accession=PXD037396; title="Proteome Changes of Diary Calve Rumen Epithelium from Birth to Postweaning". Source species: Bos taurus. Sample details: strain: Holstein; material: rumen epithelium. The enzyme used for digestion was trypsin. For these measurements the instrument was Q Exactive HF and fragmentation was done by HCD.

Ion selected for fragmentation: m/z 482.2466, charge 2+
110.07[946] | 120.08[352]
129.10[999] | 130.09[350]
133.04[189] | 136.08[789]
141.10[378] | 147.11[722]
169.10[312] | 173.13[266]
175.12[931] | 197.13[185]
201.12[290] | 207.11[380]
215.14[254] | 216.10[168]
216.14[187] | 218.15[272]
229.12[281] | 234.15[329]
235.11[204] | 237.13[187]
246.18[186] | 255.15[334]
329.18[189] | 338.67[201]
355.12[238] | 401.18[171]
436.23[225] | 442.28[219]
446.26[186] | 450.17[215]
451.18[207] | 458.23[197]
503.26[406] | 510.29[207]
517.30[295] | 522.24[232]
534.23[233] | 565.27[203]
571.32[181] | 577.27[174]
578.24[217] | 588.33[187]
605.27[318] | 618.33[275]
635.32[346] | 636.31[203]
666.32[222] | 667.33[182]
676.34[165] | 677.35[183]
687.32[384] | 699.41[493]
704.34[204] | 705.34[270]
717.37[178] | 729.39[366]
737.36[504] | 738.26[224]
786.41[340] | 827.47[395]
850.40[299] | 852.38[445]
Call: (+26)-AAQEEYVK
Estimated confidence: 35%
Alternatives: YATGEPAVR, 20%
The evidence is split between these peptides.
Fragment ions (top candidate):
147.11: y1
246.18: y2
667.33: y5
169.10: b2
129.10: y1-H2O
130.09: y1-NH3
141.10: a2
136.08: imm Y